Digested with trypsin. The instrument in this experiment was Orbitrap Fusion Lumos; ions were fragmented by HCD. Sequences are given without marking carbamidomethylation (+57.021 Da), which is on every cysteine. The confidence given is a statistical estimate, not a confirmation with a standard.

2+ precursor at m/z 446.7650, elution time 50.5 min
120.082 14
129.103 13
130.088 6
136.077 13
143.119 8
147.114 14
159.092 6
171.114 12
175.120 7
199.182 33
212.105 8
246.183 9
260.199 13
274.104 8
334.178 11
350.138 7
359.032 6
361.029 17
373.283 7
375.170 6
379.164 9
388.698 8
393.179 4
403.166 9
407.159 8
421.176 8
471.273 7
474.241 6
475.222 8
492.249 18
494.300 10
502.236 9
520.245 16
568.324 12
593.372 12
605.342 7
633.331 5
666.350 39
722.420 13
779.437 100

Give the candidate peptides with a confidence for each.
  IGQ(+0.98)GYLIK (0.99)

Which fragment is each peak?
ion	m/z
y1 +K	147.114
y2 +I	260.199
y3 +L	373.283
y5 +GY	593.372
y6 +Q(+0.98)	722.420
y7 +G	779.437
b2 +IG	171.114
b5 +Q(+0.98)GY	520.245
b6 +L	633.331
y1-H2O	129.103
y1-NH3	130.088
b5-H2O	502.236
a2	143.119
a5	492.249
internal GYL	334.178
internal Q(+0.98)GY	350.138
internal GQ(+0.98)GY	407.159
immonium Y	136.077

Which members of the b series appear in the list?
b2, b5 and b6.

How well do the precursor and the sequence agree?
The error is +9.9 ppm, given a calculated m/z of 446.7606.